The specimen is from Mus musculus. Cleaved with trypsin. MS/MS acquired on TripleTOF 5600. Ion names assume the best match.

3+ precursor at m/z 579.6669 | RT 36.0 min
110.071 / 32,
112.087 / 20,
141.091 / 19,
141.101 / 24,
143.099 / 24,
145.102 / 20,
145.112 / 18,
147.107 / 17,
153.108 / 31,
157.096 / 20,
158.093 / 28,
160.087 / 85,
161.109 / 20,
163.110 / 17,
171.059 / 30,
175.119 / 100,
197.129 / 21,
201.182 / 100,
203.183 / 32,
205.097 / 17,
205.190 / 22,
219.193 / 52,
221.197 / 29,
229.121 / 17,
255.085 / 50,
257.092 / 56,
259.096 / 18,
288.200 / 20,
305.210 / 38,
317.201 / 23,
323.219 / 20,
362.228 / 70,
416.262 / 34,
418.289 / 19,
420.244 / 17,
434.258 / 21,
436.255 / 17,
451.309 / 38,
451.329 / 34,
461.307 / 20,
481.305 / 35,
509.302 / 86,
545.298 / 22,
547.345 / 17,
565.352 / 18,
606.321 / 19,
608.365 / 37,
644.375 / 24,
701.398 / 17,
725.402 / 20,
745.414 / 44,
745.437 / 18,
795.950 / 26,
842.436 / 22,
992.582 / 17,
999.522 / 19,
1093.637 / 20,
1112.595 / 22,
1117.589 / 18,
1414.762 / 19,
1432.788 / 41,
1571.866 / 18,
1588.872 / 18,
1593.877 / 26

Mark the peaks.
y1 at 175.119 | y2 at 288.200 | y3 at 416.262 | y4 at 545.298 | y5 at 644.375 | y6 at 745.414 | b1 at 362.228 | b2 at 509.302 | b3 at 608.365 | b6 at 992.582 | b7 at 1093.637 | b10^2+ at 725.402 | y1-17 at 158.093 | y7-18 at 842.436 | y8-17 at 999.522 | y9-17 at 1112.595 | b10-17 at 1432.788 | a2 at 481.305 | imm R-17 at 112.087 | whole tag at 305.210

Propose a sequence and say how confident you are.
(+304.21)-GFVLRDTVEQLR
Posterior probability: 0.99

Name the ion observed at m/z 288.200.
m/z 288.200 is due to y2, that is, the last 2 residues (LR), charge 1+.

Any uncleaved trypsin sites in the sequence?
missed=1; after R5.

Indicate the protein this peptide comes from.
Methionine--tRNA ligase, cytoplasmic (Mars1, Q68FL6), residues 379 to 390.